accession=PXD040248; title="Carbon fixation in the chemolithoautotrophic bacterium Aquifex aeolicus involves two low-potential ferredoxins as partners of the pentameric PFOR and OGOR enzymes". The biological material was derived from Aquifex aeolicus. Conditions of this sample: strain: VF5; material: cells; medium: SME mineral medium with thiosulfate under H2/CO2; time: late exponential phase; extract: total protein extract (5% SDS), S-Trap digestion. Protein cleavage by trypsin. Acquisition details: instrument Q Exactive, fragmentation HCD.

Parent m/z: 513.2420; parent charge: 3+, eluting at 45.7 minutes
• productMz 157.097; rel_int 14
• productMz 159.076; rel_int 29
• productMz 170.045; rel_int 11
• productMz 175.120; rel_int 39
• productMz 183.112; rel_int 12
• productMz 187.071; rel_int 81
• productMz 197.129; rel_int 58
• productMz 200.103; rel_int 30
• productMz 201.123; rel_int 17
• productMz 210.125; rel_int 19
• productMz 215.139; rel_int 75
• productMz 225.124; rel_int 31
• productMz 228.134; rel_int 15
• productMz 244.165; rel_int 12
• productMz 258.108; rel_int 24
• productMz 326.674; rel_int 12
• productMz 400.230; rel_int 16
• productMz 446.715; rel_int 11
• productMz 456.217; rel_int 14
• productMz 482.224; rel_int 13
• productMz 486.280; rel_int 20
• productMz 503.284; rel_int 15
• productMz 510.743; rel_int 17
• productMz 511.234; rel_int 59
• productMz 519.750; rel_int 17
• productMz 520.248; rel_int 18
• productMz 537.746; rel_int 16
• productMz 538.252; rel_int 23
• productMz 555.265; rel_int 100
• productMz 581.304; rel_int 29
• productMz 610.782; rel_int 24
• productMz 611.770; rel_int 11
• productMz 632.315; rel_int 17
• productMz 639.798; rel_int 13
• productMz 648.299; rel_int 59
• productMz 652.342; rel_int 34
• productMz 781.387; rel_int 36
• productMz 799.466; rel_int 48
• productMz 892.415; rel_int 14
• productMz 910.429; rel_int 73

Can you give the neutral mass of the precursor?
That works out to 1536.704 Da: (m/z − 1.00728) × 3.

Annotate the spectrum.
y1: 175.120
y4: 581.304
y5: 652.342
y5 2+: 326.674
y6: 781.387
y7: 910.429
y8 2+: 519.750
y9 2+: 555.265
y11 2+: 648.299
y3-H2O: 400.230
y7-H2O: 892.415
y7-H2O 2+: 446.715
y8-H2O 2+: 510.743
y8-NH3 2+: 511.234
y10-H2O 2+: 610.782
b2-H2O: 225.124
b5-H2O: 482.224
a2: 215.139
internal GE-CO: 159.076
internal GE: 187.071
internal AQ: 200.103
internal QE: 258.108
y8 2+ iso1: 520.248

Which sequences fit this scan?
ELGEAQEEAYKDR
Confidence in the match: almost certain, 99%
Competing matches: n/a

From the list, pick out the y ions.
y1, y4, y5, y6, y7, y8, y9 and y11.

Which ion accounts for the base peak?
Ion: y9 2+. m/z: 555.265. Corresponds to the last 9 residues (AQEEAYKDR), charge 2+.

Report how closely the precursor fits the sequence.
Theoretical m/z 513.2425; mass error -0.9 ppm.